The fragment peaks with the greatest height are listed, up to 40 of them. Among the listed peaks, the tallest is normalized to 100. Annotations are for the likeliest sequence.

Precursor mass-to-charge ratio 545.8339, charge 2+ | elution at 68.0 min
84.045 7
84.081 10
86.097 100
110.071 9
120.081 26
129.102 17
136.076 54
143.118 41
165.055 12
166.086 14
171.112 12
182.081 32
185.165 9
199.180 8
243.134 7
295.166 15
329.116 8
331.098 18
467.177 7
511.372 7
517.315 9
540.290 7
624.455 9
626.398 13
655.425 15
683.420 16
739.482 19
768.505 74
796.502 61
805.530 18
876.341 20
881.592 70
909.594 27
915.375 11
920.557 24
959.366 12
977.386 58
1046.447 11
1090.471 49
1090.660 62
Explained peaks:
84.081 Imm-K-NH3
86.097 Imm-L/I
136.076 Imm-Y
143.118 a2
171.112 b2
182.081 y1
295.166 y2
511.372 internal KRII
655.425 a6
683.420 b6
768.505 a7
796.502 b7
805.530 y6
881.592 a8
909.594 b8
920.557 y7
1090.660 prec
Sequence: GLDKRIILY (0.99)
Formula: C51H87N13O13
Mass error: -1.3 ppm
Matched intensity: 64%
Protein: Protein NEDD1 (NEDD1, Q8NHV4)
Location: 226-234
Taxon: Homo sapiens
Precursor neutral mass: 1089.653 Da
Order not shown by the fragments: G1-L2, K4-I6

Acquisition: Biological source: Homo sapiens. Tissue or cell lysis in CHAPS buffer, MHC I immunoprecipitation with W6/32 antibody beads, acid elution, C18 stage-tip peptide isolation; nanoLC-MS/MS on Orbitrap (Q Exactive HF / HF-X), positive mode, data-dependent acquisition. Conditions of this sample: extract: MHC class I immunoprecipitated peptides. Digestion: none; peptides measured without protease treatment.